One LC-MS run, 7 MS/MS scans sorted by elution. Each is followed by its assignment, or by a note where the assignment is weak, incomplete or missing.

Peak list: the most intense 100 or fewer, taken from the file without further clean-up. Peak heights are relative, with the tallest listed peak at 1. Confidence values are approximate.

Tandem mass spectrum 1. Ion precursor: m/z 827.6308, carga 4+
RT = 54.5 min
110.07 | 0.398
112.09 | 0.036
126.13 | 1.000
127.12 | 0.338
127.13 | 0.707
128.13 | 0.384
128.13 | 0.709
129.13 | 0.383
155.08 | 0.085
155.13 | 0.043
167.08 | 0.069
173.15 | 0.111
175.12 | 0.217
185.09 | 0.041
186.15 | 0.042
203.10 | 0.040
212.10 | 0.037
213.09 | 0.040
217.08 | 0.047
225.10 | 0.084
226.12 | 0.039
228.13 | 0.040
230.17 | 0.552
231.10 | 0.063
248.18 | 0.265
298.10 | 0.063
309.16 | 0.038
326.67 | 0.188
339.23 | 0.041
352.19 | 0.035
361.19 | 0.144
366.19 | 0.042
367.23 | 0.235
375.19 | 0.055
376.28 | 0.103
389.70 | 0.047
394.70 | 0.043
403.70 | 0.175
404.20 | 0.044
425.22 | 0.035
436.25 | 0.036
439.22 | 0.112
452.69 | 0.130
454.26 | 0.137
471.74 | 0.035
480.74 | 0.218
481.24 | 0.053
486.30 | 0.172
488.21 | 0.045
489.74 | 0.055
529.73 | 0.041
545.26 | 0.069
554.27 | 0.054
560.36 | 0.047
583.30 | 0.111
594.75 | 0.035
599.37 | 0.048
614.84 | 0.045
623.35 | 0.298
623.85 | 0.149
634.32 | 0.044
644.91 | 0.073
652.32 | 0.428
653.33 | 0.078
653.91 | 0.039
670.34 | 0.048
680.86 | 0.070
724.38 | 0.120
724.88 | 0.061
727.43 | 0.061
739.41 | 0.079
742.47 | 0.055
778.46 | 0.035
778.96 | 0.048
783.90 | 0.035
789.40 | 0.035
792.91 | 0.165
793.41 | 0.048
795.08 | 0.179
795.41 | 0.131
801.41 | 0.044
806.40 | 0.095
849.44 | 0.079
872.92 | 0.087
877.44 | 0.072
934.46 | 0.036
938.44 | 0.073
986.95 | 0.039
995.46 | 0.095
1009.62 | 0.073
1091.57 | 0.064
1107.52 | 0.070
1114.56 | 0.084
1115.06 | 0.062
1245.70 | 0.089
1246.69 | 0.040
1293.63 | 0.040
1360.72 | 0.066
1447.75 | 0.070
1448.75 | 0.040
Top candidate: [TMT6plex]-HSES[Phospho]PGATELNMC[Carbamidomethyl]HSN[Deamidated]C[Carbamidomethyl]QNK[TMT6plex]PTLR, 0.90
Modified residues: a TMT 6/10/11-plex tag on the N-terminus, phosphorylation on S4, carbamidomethylation on C13, deamidation on N16, carbamidomethylation on C17 and a TMT 6/10/11-plex tag on K20 | Elemental formula: C126[13C]8H218N39[15N]2O48PS3 | Precursor mass error: -1.4 ppm | Intensity explained: 76% | Bond coverage: 14 of 23 | Measured neutral mass: 3306.494 Da
Fragment assignments: imm(H) (110.07); imm(R-NH3) (112.09); reporter (126.13); reporter (127.12); reporter (127.13); reporter (128.13); reporter (128.13); reporter (129.13); int. PG (155.08); y1 (175.12); int. TE-CO (203.10); int. TE-H2O (213.09); int. SE (217.08); int. HS (225.10); int. PGA (226.12); int. LN (228.13); cleaved tag (230.17); int. TE (231.10); int. C[Carbamidomethyl]H (298.10); b4-H3PO4²⁺ (326.67); a1 (339.23); b1 (367.23); b5-H3PO4²⁺ (375.19); b6-H3PO4²⁺ (403.70); b6-H3PO4²⁺+i (404.20); b2-H2O (436.25); b7-H3PO4²⁺ (439.22); b6²⁺ (452.69); b2 (454.26); y4 (486.30); b7²⁺ (488.21); b8-H3PO4²⁺ (489.74); b8-H2O²⁺ (529.73); b9-H3PO4²⁺ (554.27); b3 (583.30); y8-NH3²⁺ (614.84); y8²⁺ (623.35); y8²⁺+i (623.85); b4-H3PO4 (652.32); b4-H3PO4+i (653.33); y9²⁺ (680.86); y10²⁺ (724.38); y10²⁺+i (724.88); y11-H2O²⁺ (783.90); y11²⁺ (792.91); y11²⁺+i (793.41); b6-H3PO4 (806.40); y12²⁺ (872.92); b7-H3PO4 (877.44); y13²⁺ (938.44); y14-NH3²⁺ (986.95); y14²⁺ (995.46); b9-H3PO4 (1107.52); y8 (1245.70); y8+i (1246.69); y9 (1360.72); y10 (1447.75); y10+i (1448.75)

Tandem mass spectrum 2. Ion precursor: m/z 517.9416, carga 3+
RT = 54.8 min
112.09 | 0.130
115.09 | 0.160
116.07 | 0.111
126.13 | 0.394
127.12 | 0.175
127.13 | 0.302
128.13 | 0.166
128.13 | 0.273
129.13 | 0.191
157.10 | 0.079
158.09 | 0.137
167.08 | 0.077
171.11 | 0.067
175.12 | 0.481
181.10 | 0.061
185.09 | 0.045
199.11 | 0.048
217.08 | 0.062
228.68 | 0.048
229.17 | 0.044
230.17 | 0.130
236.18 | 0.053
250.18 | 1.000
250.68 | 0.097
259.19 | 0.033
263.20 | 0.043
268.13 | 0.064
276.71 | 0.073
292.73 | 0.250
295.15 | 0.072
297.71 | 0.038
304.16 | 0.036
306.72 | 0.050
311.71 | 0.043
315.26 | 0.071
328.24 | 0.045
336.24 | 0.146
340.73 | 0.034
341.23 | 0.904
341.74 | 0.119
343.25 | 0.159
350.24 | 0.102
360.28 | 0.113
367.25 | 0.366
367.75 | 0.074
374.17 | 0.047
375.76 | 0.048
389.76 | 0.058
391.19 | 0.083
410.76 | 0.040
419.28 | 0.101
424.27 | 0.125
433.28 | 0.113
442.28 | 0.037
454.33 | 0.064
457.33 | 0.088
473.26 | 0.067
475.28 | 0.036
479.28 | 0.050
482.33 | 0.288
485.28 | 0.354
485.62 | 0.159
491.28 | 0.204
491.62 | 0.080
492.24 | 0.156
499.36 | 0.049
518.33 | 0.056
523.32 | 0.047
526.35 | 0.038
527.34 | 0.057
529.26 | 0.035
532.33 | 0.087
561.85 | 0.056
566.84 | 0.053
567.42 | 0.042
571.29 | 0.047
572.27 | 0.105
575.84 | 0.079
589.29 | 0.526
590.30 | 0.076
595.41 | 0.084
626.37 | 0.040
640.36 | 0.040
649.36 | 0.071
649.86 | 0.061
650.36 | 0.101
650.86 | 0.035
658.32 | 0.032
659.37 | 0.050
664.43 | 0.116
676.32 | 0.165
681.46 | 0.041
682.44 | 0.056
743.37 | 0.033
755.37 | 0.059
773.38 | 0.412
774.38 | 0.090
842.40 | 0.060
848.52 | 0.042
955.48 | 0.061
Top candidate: [TMT6plex]-LRLSPSPTS[Phospho]Q[Deamidated]R, 0.55
Measured neutral mass: 1550.803 Da
Fragment assignments: imm(R-NH3) (112.09); reporter (126.13); reporter (127.12); reporter (127.13); reporter (128.13); reporter (128.13); reporter (129.13); int. SP-CO (157.10); y1-NH3 (158.09); int. SP-H2O (167.08); int. PT-CO (171.11); y1 (175.12); int. PT-H2O (181.10); int. SP (185.09); int. PT (199.11); cleaved tag (230.17); b2²⁺ (250.18); b2²⁺+i (250.68); y2 (304.16); b3²⁺ (306.72); a1 (315.26); b4-H2O²⁺ (341.23); b4-H2O²⁺+i (341.74); b1 (343.25); b4²⁺ (350.24); b5-H2O²⁺ (389.76); b6-H2O²⁺ (433.28); b6²⁺ (442.28); b2-NH3 (482.33); p-H3PO4³⁺ (485.28); p-H3PO4³⁺+i (485.62); b2 (499.36); b8-H2O²⁺ (532.33); y5-H3PO4 (571.29); b9-H3PO4²⁺ (575.84); b3-NH3 (595.41); b10-H3PO4²⁺ (640.36); y6-H3PO4 (658.32); b4-H2O (681.46); b4-NH3 (682.44); y7-H3PO4 (755.37); y8-H3PO4 (842.40); y9-H3PO4 (955.48)

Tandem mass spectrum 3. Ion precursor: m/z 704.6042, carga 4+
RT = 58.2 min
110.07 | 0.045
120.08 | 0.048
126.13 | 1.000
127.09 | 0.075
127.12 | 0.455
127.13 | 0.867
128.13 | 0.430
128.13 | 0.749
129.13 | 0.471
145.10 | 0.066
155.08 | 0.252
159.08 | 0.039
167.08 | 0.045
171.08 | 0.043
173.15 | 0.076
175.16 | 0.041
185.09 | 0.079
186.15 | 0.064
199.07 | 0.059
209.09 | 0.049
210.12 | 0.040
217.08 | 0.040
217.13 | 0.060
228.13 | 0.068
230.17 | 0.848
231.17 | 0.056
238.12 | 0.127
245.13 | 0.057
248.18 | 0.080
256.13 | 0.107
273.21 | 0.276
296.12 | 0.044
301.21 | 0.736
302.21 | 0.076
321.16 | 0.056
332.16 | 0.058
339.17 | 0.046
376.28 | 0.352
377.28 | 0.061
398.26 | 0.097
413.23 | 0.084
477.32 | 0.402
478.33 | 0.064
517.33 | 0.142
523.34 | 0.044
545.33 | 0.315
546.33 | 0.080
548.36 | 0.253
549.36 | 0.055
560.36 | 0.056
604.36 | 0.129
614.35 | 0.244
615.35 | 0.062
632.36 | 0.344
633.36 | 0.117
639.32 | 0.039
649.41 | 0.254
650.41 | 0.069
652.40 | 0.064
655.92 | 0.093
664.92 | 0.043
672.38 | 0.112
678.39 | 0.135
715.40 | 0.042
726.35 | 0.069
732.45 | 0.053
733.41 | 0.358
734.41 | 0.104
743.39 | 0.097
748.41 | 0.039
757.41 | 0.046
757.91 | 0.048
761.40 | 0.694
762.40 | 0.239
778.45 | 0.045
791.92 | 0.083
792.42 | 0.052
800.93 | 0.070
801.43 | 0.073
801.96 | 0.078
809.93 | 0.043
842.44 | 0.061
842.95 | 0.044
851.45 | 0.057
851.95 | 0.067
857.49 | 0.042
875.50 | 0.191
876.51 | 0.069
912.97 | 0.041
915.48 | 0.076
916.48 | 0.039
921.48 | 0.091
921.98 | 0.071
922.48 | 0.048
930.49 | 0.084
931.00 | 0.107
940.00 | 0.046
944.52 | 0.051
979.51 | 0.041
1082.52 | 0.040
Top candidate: [TMT6plex]-APFSEPGTTSTQRPSS[Phospho]PETATK[TMT6plex], 0.80; else [TMT6plex]-APFSEPGTTSTQRPS[Phospho]SPETATK[TMT6plex], 0.05
Measured neutral mass: 2814.388 Da
Fragment assignments (top candidate): imm(F) (120.08); reporter (126.13); int. PG-CO (127.09); reporter (127.12); reporter (127.13); reporter (128.13); reporter (128.13); reporter (129.13); int. PG (155.08); int. GT (159.08); int. PS-H2O (167.08); int. PS (185.09); int. SE-H2O (199.07); int. SE (217.08); int. PF-CO (217.13); cleaved tag (230.17); cleaved tag+i (231.17); int. PGT-H2O (238.12); int. PF (245.13); int. PGT (256.13); a1 (273.21); b1 (301.21); b1+i (302.21); int. PFS (332.16); y1 (376.28); y1+i (377.28); b2 (398.26); y2 (477.32); y2+i (478.33); a3 (517.33); b3 (545.33); b3+i (546.33); y3 (548.36); y3+i (549.36); a4 (604.36); b4-H2O (614.35); b4-H2O+i (615.35); b4 (632.36); b4+i (633.36); y4 (649.41); y4+i (650.41); a5 (733.41); a5+i (734.41); b5-H2O (743.39); y12-H3PO4²⁺ (757.41); y12-H3PO4²⁺+i (757.91); b5 (761.40); b5+i (762.40); y5 (778.45); y13-H3PO4²⁺ (800.93); y13-H3PO4²⁺+i (801.43); y14-H3PO4²⁺ (851.45); y14-H3PO4²⁺+i (851.95); y6-H2O (857.49); y6 (875.50); y6+i (876.51); b7 (915.48); b7+i (916.48); y16-H3PO4²⁺ (930.49); y7-H3PO4 (944.52)

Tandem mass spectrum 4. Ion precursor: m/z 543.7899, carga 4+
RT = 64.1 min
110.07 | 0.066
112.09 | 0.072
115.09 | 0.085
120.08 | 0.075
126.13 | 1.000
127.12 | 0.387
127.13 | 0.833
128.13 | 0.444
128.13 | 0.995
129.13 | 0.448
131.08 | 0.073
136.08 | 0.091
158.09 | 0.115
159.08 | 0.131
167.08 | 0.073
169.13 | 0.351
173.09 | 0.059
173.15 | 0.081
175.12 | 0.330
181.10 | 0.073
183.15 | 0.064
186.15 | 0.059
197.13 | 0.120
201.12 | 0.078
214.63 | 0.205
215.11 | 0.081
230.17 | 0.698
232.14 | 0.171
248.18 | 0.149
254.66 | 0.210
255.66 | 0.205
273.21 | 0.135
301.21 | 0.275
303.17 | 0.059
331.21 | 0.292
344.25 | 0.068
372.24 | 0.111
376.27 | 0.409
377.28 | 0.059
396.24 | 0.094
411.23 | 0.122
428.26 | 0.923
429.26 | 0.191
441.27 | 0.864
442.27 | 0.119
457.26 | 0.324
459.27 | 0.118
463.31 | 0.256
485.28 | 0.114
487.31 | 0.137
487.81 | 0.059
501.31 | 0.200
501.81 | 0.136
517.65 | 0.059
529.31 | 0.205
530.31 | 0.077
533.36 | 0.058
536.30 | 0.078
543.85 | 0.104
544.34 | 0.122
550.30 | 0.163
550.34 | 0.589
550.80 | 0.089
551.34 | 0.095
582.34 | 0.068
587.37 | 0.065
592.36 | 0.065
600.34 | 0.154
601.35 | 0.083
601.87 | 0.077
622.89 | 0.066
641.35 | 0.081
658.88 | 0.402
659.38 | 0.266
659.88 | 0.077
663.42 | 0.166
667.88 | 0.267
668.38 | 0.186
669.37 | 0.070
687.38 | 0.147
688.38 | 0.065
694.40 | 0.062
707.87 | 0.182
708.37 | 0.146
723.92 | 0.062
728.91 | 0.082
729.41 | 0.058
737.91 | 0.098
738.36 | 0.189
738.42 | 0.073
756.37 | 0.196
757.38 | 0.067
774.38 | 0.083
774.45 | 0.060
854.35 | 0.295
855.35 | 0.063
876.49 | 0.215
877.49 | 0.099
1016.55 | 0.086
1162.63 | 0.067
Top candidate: [TMT6plex]-AAS[Phospho]PPRPLLSN[Deamidated]ASATPVGR, 0.90
Modified residues: a TMT 6/10/11-plex tag on the N-terminus, phosphorylation on S3 and deamidation on N11 | Elemental formula: C88[13C]4H156N26[15N]O31P | Precursor mass error: +0.1 ppm | Intensity explained: 66% | Bond coverage: 11 of 18 | Measured neutral mass: 2171.130 Da
Fragment assignments: imm(R-NH3) (112.09); reporter (126.13); reporter (127.12); reporter (127.13); reporter (128.13); reporter (128.13); reporter (129.13); int. AS-CO (131.08); y1-NH3 (158.09); int. AS (159.08); int. PV-CO (169.13); int. AT (173.09); y1 (175.12); int. PV (197.13); int. LS (201.12); y4²⁺ (214.63); y2-NH3 (215.11); cleaved tag (230.17); y2 (232.14); a1 (273.21); b1 (301.21); y3 (331.21); a2 (344.25); b2 (372.24); b6-H3PO4²⁺ (396.24); y4-NH3 (411.23); y4 (428.26); y4+i (429.26); b3-H3PO4 (441.27); b3-H3PO4+i (442.27); b8-H3PO4²⁺ (501.31); b8-H3PO4²⁺+i (501.81); y5 (529.31); y5+i (530.31); b8²⁺ (550.30); b8²⁺+i (550.80); y6-H2O (582.34); y6 (600.34); y6+i (601.35); b10-H2O²⁺ (641.35); b11-H3PO4²⁺ (658.88); b11-H3PO4²⁺+i (659.38); b11-H3PO4²⁺+2i (659.88); y7-H2O (669.37); y7 (687.38); y7+i (688.38); b12-H3PO4²⁺ (694.40); b11²⁺ (707.87); b11²⁺+i (708.37); b13-H3PO4²⁺ (737.91); b13-H3PO4²⁺+i (738.42)

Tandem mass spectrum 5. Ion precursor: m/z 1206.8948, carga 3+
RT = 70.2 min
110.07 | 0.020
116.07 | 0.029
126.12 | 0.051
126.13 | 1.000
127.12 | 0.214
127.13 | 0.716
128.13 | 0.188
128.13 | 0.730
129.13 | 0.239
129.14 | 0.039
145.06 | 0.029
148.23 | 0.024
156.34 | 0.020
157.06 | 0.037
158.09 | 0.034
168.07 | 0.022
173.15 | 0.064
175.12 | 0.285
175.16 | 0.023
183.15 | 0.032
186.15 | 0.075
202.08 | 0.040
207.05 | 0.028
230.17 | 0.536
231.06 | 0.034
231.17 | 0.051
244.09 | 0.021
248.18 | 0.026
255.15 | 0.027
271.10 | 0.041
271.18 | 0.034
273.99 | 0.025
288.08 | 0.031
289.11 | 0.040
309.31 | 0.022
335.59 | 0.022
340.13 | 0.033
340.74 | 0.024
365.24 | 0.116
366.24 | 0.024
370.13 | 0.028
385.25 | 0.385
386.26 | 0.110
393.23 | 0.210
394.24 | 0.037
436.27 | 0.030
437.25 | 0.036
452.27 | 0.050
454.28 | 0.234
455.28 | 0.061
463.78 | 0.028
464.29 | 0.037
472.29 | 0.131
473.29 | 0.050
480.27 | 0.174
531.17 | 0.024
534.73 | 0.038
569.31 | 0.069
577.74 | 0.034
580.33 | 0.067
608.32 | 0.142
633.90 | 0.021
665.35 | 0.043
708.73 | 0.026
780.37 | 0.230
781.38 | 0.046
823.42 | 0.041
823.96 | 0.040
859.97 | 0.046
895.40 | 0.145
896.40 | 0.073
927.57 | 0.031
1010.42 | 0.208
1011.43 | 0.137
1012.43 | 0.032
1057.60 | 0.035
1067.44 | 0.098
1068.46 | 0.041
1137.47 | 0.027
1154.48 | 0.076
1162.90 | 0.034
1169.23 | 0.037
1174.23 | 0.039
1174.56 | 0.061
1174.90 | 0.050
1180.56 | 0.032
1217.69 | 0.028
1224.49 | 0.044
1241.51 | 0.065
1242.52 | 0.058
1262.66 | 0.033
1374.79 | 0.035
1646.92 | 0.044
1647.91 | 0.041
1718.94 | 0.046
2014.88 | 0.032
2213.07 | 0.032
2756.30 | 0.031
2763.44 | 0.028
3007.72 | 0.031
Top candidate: [TMT6plex]-YSQGDDDGSSSSGGSSVAGSQSTLFK[TMT6plex]DS[Phospho]PLR at M+1, 0.75; else [TMT6plex]-YSQGDDDGSSSSGGSSVAGSQS[Phospho]TLFK[TMT6plex]DSPLR at M+1, 0.10; else [TMT6plex]-YSQGDDDGSSSSGGSSVAGSQST[Phospho]LFK[TMT6plex]DSPLR at M+1, 0.10
Measured neutral mass: 3617.663 Da (M+1 peak)
Fragment assignments (top candidate): reporter (126.12); reporter (126.13); reporter (127.12); reporter (127.13); reporter (128.13); reporter (128.13); reporter (129.13); reporter (129.14); int. GS (145.06); y1-NH3 (158.09); y1 (175.12); int. SGG (202.08); cleaved tag (230.17); int. DD (231.06); cleaved tag+i (231.17); y2-NH3 (271.18); int. GDD (288.08); int. SSGG (289.11); a1 (365.24); a1+i (366.24); y3 (385.25); y3+i (386.26); b1 (393.23); b1+i (394.24); a2 (452.27); y4-H3PO4 (454.28); y4-H3PO4+i (455.28); y6-H3PO4²⁺ (463.78); y6-H3PO4²⁺+i (464.29); int. K[TMT6plex]D (473.29); b2 (480.27); y5-H3PO4 (569.31); a3 (580.33); b3 (608.32); b4 (665.35); b5 (780.37); b5+i (781.38); b6 (895.40); b6+i (896.40); b7 (1010.42); b7+i (1011.43); b7+2i (1012.43); b8 (1067.44); b8+i (1068.46); b9 (1154.48); y21-NH3²⁺ (1180.56); b10-NH3 (1224.49); b10 (1241.51); b10+i (1242.52); y10-H3PO4 (1374.79)

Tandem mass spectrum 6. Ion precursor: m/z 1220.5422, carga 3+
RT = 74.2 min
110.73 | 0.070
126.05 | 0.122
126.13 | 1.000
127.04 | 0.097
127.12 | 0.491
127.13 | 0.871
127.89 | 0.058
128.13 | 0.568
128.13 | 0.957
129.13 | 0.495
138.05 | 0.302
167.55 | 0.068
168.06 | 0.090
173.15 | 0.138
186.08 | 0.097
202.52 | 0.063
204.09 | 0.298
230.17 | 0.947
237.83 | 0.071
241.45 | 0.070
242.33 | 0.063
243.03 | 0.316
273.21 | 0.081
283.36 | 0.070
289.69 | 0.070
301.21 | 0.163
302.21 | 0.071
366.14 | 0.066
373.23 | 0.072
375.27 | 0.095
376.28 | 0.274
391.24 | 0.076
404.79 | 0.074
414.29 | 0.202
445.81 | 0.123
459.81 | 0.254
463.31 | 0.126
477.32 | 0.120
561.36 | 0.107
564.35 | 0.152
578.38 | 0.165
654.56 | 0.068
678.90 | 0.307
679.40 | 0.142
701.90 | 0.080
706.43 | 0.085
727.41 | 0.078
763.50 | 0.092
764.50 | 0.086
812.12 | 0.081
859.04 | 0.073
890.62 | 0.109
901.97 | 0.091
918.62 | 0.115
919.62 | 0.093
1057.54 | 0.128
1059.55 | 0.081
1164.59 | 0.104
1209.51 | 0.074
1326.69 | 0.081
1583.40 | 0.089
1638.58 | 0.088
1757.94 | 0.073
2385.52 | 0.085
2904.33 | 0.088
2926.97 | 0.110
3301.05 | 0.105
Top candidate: [TMT6plex]-ALFK[TMT6plex]PPEDSQDDES[Phospho]DS[Phospho]DAEEEQTTK[TMT6plex] at M+1, 0.35; else [TMT6plex]-ALFK[TMT6plex]PPEDS[Phospho]QDDES[Phospho]DSDAEEEQTTK[TMT6plex] at M+1, 0.25; else [TMT6plex]-ALFK[TMT6plex]PPEDS[Phospho]QDDESDS[Phospho]DAEEEQTTK[TMT6plex] at M+1, 0.25
Measured neutral mass: 3658.605 Da (M+1 peak)
Fragment assignments (top candidate): reporter (126.13); reporter (127.12); reporter (127.13); reporter (128.13); reporter (128.13); reporter (129.13); cleaved tag (230.17); a1 (273.21); y3²⁺ (289.69); b1 (301.21); b1+i (302.21); y1 (376.28); b2 (414.29); b4²⁺ (459.81); y2 (477.32); b3 (561.36); y3 (578.38); b8²⁺ (678.90); b8²⁺+i (679.40); y4 (706.43); a4 (890.62); b4 (918.62); b4+i (919.62); y8 (1164.59)

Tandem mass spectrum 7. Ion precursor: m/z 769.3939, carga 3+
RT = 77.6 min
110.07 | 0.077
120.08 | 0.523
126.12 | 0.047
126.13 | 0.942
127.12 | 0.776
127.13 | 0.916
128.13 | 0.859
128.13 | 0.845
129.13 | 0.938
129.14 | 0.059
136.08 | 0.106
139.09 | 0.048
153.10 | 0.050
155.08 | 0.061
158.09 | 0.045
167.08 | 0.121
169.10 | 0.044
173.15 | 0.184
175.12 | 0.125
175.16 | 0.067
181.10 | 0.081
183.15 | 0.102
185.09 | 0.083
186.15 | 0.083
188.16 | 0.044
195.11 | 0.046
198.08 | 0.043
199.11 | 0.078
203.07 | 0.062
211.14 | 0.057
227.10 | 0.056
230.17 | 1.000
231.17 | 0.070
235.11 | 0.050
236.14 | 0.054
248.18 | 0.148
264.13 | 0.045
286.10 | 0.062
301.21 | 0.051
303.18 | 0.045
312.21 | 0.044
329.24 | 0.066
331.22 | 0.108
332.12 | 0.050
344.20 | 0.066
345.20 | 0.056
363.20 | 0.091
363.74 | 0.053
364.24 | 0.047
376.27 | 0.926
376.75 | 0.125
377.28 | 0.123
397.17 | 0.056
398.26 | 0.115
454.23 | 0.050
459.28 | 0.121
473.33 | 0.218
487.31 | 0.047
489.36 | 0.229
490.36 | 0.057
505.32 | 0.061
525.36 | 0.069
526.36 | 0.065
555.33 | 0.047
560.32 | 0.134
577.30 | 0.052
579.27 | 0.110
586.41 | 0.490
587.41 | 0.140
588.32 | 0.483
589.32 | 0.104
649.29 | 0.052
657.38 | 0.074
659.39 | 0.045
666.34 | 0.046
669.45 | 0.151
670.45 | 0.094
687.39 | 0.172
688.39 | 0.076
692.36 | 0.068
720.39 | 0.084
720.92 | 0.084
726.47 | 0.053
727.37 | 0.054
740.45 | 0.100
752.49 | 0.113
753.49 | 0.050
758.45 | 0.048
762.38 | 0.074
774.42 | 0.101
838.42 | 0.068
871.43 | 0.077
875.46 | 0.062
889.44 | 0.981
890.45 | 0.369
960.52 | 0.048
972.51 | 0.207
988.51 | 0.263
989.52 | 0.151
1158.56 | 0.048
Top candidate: [TMT6plex]-TQEVSDVFSDTTT[Phospho]PIK[TMT6plex], 0.80; else [TMT6plex]-TQEVSDVFS[Phospho]DTTTPIK[TMT6plex], 0.05; else [TMT6plex]-TQEVSDVFSDT[Phospho]TTPIK[TMT6plex], 0.05
Measured neutral mass: 2305.160 Da
Fragment assignments (top candidate): imm(F) (120.08); reporter (126.12); reporter (126.13); reporter (127.12); reporter (127.13); reporter (128.13); reporter (128.13); reporter (129.13); reporter (129.14); int. PI-CO (183.15); int. SD (203.07); int. PI (211.14); cleaved tag (230.17); cleaved tag+i (231.17); int. FS (235.11); b1 (331.22); y1 (376.27); y1+i (377.28); b2 (459.28); y2 (489.36); y2+i (490.36); a3 (560.32); y3 (586.41); y3+i (587.41); b3 (588.32); b3+i (589.32); a4 (659.39); y4-H3PO4 (669.45); y4-H3PO4+i (670.45); b4 (687.39); b4+i (688.39); b5 (774.42); b6-H2O (871.43); y14-H3PO4²⁺ (875.46); b6 (889.44); b6+i (890.45); a7 (960.52); b7 (988.51); b7+i (989.52)

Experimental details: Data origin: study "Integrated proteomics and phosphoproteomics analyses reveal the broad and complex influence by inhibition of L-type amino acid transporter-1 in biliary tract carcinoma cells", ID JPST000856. In terms of species, the sample is from Homo sapiens. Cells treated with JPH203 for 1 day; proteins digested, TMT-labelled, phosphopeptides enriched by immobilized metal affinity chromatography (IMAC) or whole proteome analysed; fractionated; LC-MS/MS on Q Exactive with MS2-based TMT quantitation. The proteins underwent trypsin digestion. Instrument = Q Exactive.